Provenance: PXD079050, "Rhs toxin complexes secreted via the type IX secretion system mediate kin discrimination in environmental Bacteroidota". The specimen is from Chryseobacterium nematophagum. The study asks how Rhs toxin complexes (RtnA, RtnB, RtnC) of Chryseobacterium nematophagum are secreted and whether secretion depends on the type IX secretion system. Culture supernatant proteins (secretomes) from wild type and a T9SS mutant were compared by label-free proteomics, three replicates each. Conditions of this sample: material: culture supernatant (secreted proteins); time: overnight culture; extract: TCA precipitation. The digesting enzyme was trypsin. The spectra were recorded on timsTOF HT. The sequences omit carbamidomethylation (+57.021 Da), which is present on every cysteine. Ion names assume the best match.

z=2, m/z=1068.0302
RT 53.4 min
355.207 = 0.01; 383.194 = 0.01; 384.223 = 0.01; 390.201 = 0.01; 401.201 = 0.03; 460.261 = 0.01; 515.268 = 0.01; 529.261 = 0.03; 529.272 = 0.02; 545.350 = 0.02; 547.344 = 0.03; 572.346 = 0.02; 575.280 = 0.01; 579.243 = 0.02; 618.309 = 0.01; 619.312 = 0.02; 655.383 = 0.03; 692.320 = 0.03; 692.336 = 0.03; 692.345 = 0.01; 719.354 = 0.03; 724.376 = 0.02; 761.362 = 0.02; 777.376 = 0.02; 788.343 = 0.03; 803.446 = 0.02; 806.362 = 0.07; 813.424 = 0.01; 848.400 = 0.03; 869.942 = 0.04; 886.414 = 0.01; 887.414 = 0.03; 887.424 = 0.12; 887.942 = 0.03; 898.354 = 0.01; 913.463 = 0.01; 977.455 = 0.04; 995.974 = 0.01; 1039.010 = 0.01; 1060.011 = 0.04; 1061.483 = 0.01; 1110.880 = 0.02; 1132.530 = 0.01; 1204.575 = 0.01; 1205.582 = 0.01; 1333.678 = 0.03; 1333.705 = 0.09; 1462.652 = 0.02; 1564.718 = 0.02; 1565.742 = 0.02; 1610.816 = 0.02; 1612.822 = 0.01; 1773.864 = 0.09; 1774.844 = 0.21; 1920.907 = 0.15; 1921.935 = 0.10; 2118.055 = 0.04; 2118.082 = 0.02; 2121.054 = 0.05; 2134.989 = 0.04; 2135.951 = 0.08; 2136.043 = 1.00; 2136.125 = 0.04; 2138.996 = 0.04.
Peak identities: 390.201 = y3, 572.346 = b5, 618.309 = y5, 655.383 = b6-H2O, 719.354 = y6, 848.400 = y7, 887.424 = y15²⁺, 913.463 = b8-H2O, 977.455 = y8, 1204.575 = y10, 1205.582 = y10 isotope, 1462.652 = y12, 1612.822 = b14-H2O, 1773.864 = y15, 1920.907 = y16
Best hit: LTFPITEENLEETIDNEK
P(correct): 99%
Calculated mass: 2134.0318 Da
Precursor mass error: +6.6 ppm
Intensity explained: 19%
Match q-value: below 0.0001
Measured neutral mass: 2134.046 Da